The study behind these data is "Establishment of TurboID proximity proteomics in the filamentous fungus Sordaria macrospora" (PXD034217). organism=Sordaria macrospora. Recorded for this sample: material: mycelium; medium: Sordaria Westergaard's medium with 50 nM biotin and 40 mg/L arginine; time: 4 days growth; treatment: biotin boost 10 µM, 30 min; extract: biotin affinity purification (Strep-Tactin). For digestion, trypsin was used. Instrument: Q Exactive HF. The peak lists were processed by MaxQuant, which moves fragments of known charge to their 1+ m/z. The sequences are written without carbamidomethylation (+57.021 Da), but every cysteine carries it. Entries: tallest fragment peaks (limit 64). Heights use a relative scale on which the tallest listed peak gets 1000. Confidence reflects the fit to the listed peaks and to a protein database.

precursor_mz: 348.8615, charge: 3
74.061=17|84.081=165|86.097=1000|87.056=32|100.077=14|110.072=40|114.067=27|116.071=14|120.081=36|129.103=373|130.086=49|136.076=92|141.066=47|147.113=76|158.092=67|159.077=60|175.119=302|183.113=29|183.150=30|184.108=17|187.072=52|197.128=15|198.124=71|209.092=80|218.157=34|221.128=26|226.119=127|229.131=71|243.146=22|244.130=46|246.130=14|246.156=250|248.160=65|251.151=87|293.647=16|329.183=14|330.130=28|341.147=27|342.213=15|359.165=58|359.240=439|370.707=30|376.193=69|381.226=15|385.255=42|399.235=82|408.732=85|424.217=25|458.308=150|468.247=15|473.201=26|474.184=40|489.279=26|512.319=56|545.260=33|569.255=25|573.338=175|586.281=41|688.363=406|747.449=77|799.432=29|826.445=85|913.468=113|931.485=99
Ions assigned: imm(K-NH3) at 84.081, imm(L/I) at 86.097, y1-NH3+ at 158.092, y1+ at 175.119, y2-NH3+ at 229.131, int. N[+0.9840]K at 244.130, y2+ at 246.156, int. DDV at 330.130, y3-NH3+ at 342.213, y3+ at 359.240, y7++ at 408.732, y4+ at 458.308, int. N[+0.9840]KDD at 474.184, b5-H2O+ at 569.255, y5+ at 573.338, y6+ at 688.363, y8-H2O+ at 913.468, y8+ at 931.485
Likeliest peptide: LN[+0.9840]KDDVLAR
Probability correct: 95%
Chemical formula: C44H77N13O16 | Theoretical neutral mass: 1043.5611 Da | Intensity explained: 60% | Cleavages seen: 8 of 8 | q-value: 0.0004 | Measured neutral mass: 1043.563 Da